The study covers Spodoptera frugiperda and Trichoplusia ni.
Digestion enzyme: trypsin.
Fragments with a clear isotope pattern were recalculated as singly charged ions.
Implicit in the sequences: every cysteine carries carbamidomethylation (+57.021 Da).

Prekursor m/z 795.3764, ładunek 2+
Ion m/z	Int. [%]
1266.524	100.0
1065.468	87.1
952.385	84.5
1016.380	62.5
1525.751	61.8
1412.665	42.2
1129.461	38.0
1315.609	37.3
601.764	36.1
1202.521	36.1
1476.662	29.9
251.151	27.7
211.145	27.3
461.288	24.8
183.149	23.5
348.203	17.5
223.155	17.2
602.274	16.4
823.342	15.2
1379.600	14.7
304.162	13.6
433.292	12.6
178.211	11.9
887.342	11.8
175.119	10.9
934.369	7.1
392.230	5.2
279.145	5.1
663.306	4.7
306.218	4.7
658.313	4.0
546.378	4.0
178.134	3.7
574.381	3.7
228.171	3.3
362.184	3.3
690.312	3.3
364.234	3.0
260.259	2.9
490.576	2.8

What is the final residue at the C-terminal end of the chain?
Arginine [R].

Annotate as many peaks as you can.
175.12 [y1+], 183.15 [a2+], 211.15 [b2+], 223.16 [int IH-CO], 251.15 [int IH], 304.16 [y2+], 306.22 [b3-H2O+], 348.20 [int PIH], 364.23 [int IHI], 433.29 [a4+], 461.29 [b4+], 546.38 [a5+], 574.38 [b5+], 658.31 [y10-CH4SO++], 663.31 [y5-CH4SO+], 690.31 [y10++], 823.34 [y6-CH4SO+], 887.34 [y6+], 952.39 [y7-CH4SO+], 1016.38 [y7+], 1065.47 [y8-CH4SO+], 1129.46 [y8+], 1202.52 [y9-CH4SO+], 1266.52 [y9+], 1315.61 [y10-CH4SO+], 1379.60 [y10+], 1412.67 [y11-CH4SO+], 1476.66 [y11+]

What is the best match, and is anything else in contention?
LPIHIECFM[Oxidation]EER
Certainty: 99%

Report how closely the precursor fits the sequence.
A theoretical m/z of 795.3762 puts the error at +0.3 ppm.

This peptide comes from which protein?
97 kDa heat shock protein isoform X1 (LOC113508321, A0A7E5X348, Trichoplusia ni), residues 287 to 298.

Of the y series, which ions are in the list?
y1, y2, y6, y7, y8, y9, y10 and y11.

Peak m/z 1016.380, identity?
Identity of m/z 1016.380: y7+ - the last 7 residues (ECFMEER), charge 1+.